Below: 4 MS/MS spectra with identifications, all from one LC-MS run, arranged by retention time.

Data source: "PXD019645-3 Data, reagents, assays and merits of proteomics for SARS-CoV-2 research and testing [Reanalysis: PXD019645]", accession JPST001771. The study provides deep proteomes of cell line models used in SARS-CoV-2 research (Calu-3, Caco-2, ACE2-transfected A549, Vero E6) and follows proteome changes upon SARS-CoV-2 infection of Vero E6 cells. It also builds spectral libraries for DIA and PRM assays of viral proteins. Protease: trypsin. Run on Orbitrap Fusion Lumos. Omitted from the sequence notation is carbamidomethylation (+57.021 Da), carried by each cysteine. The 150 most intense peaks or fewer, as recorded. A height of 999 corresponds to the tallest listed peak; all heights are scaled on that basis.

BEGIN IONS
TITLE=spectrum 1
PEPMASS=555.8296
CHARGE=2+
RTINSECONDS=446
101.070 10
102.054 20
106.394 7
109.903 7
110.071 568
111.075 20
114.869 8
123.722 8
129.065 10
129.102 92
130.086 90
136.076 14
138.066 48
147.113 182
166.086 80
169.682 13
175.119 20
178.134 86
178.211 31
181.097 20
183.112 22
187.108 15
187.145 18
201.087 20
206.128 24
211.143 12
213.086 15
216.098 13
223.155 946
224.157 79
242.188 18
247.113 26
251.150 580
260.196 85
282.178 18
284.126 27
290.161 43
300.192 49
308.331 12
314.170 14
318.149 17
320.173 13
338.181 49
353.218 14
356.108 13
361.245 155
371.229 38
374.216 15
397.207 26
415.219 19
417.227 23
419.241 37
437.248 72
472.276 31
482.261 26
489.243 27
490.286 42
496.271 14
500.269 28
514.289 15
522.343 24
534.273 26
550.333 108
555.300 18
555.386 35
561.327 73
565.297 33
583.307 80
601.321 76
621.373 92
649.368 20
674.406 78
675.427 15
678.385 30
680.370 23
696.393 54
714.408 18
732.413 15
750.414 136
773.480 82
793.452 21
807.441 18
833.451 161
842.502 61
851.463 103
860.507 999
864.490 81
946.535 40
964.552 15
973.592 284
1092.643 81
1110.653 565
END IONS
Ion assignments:
102.054 → Imm-E
110.071 → Imm-H
111.075 → Imm-H iso1
129.102 → y_1-H2O
130.086 → y_1-NH3
147.113 → y_1
187.108 → internal SV
201.087 → internal AE
223.155 → a_2
224.157 → a_2 iso1
242.188 → y_2-H2O
251.150 → b_2
260.196 → y_2
300.192 → internal ISV
314.170 → internal LAE
320.173 → b_3-H2O
338.181 → b_3
361.245 → y_3
371.229 → internal SVLA
415.219 → internal LAET
417.227 → b_8-H2O(2+)
419.241 → b_4-H2O
437.248 → b_4
472.276 → y_4-H2O
490.286 → y_4
522.343 → a_5
550.333 → b_5
561.327 → y_5
621.373 → b_6
674.406 → y_6
732.413 → b_7-H2O
750.414 → b_7
773.480 → y_7
833.451 → b_8-H2O
842.502 → y_8-H2O
851.463 → b_8
860.507 → y_8
946.535 → b_9-H2O
964.552 → b_9
973.592 → y_9
1110.653 → p
Proposed peptides: {"HISVLAETIK": "very high"}
Modified residues: none
Error: +0.2 ppm
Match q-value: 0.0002
Measured neutral mass: 1109.645 Da

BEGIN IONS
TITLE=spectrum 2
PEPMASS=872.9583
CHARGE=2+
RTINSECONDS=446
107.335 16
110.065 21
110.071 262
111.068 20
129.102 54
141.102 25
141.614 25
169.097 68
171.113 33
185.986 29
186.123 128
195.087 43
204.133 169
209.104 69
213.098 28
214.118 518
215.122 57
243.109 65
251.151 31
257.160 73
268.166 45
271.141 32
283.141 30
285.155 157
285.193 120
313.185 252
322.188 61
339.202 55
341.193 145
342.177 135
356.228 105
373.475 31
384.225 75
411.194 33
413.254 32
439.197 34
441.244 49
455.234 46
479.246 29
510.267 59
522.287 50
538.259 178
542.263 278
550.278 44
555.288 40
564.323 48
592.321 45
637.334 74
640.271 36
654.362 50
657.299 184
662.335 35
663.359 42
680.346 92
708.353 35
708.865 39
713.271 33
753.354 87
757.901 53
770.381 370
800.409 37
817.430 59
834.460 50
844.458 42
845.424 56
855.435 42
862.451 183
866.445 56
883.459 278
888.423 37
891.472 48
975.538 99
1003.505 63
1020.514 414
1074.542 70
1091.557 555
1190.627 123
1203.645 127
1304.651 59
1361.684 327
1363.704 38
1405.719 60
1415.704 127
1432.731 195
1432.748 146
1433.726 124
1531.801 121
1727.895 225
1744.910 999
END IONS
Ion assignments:
110.071 → Imm-H
129.102 → y_1-H2O
171.113 → internal VA
186.123 → a_3
195.087 → internal HG
204.133 → y_2
209.104 → internal AH
214.118 → b_3
215.122 → b_3 iso1
243.109 → internal AGN
251.151 → internal HI
271.141 → internal GNV
285.155 → internal NVA
285.193 → a_4
313.185 → b_4
322.188 → internal AHI
341.193 → y_3
342.177 → internal VAGN
356.228 → a_5
384.225 → b_5
441.244 → b_6
455.234 → y_4
538.259 → b_7-NH3
542.263 → y_5
555.288 → b_7
637.334 → b_8-NH3
640.271 → y_6-NH3
654.362 → b_8
657.299 → y_6
708.353 → y_14-NH3(2+)
753.354 → y_7-NH3
757.901 → y_15-NH3(2+)
770.381 → y_7
834.460 → a_10
844.458 → y_17(2+)
845.424 → b_10-NH3
862.451 → b_10
866.445 → y_8-NH3
883.459 → y_8
975.538 → b_11
1003.505 → y_9-NH3
1020.514 → y_9
1074.542 → y_10-NH3
1091.557 → y_10
1190.627 → y_11
1203.645 → b_13
1304.651 → y_12
1361.684 → y_13
1415.704 → y_14-NH3
1432.731 → y_14
1433.726 → y_14 iso1
1531.801 → y_15
1744.910 → p
Proposed peptides: {"GGVVAGNVAHILDSNHGK": "very high"}
Modified residues: none
Error: +0.2 ppm
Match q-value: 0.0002
Measured neutral mass: 1743.902 Da

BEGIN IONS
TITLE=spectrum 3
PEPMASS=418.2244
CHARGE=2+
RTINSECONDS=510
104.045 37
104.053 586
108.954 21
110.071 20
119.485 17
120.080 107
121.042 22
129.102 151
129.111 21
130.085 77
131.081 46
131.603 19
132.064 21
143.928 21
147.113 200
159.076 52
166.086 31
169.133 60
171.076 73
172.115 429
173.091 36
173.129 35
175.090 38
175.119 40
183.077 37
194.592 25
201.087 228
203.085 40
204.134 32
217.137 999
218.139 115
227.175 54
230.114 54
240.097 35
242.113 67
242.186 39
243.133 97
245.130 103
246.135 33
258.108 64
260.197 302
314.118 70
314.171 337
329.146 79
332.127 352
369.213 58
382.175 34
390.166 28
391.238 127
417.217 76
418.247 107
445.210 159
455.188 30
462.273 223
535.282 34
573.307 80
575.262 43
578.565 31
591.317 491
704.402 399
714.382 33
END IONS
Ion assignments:
104.053 → Imm-M
129.102 → y_1-H2O
130.085 → y_1-NH3
147.113 → y_1
173.091 → internal EA-CO
175.090 → internal AM-CO
183.077 → internal EA-H2O
201.087 → internal EA
203.085 → internal AM
217.137 → a_2
218.139 → a_2 iso1
242.186 → y_2-H2O
243.133 → internal LE
245.130 → b_2
246.135 → b_2 iso1
260.197 → y_2
314.118 → internal EAM-H2O
314.171 → internal LEA
332.127 → internal EAM
391.238 → y_3
417.217 → a_4
445.210 → b_4
462.273 → y_4
573.307 → y_5-H2O
591.317 → y_5
704.402 → y_6
Proposed peptides: {"MLEAMIK": "very high"}
Modified residues: none
Error: -0.1 ppm
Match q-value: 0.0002
Measured neutral mass: 834.434 Da

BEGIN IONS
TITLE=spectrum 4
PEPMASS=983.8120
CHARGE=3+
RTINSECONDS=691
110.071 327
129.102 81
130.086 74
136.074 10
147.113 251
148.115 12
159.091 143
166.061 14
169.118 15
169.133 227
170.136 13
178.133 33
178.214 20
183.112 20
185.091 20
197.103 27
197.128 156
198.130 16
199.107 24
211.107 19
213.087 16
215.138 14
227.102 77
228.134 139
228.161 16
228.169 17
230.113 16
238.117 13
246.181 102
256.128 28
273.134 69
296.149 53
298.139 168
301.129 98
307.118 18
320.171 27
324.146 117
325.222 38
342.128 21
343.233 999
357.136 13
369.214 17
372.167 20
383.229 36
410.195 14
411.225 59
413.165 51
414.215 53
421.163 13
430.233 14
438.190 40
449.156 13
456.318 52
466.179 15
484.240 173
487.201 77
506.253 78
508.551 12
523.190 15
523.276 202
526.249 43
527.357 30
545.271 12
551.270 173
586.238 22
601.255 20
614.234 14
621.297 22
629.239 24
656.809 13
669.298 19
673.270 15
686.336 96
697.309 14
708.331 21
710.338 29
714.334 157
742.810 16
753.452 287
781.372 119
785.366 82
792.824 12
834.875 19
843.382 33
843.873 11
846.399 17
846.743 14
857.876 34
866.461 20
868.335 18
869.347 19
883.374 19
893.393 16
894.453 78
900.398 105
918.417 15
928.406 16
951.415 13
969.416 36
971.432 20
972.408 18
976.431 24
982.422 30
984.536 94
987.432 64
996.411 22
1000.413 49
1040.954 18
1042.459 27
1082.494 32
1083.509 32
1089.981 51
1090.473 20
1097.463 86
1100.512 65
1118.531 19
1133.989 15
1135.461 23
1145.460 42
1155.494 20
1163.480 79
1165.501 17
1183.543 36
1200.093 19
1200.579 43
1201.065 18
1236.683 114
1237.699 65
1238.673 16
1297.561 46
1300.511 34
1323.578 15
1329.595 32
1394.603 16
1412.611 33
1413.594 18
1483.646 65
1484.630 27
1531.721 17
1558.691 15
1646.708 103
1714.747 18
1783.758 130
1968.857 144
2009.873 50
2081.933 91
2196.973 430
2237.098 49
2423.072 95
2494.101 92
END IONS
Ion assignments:
110.071 → Imm-H
129.102 → y_1-H2O
130.086 → y_1-NH3
136.074 → Imm-Y
147.113 → y_1
148.115 → y_1 iso1
159.091 → Imm-W
169.133 → internal PV-CO
170.136 → internal PV-CO iso1
185.091 → internal PS
197.128 → internal PV
198.130 → internal PV iso1
199.107 → internal PE-CO
211.107 → b_2-NH3
213.087 → internal DP
215.138 → internal LT
227.102 → internal PE
228.134 → b_2
228.169 → y_2-H2O
230.113 → internal TQ
238.117 → internal PSA-H2O
246.181 → y_2
256.128 → internal PSA
273.134 → internal NW-CO
296.149 → internal WH-CO
298.139 → internal PEA
301.129 → internal NW
324.146 → internal WH
325.222 → y_3-H2O
342.128 → internal DPE
343.233 → y_3
369.214 → internal PSAI
372.167 → internal HYA
411.225 → internal PEAI
413.165 → internal DPEA
414.215 → b_3
438.190 → internal NWH
456.318 → y_4
484.240 → internal PSAID
523.276 → a_4
527.357 → y_5
551.270 → b_4
656.809 → b_11-NH3(2+)
686.336 → a_5
697.309 → b_5-NH3
714.334 → b_5
753.452 → y_7
785.366 → b_6
883.374 → b_7-NH3
900.398 → b_7
969.416 → b_8-H2O
976.431 → b_17-NH3(2+)
987.432 → b_8
1082.494 → b_9-H2O
1089.981 → b_19-H2O(2+)
1100.512 → b_9
1183.543 → b_10-H2O
1200.093 → y_22(2+)
1236.683 → y_12
1558.691 → b_13-H2O
1968.857 → b_17
2081.933 → b_18
2196.973 → b_19
2423.072 → b_21
2494.101 → b_22
Proposed peptides: {"INWHYADSLTQCSHPSAIDPEAIPVK": "very high"}
Modified residues: only the fixed ones
Error: +0.5 ppm
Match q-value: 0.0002
Measured neutral mass: 2948.414 Da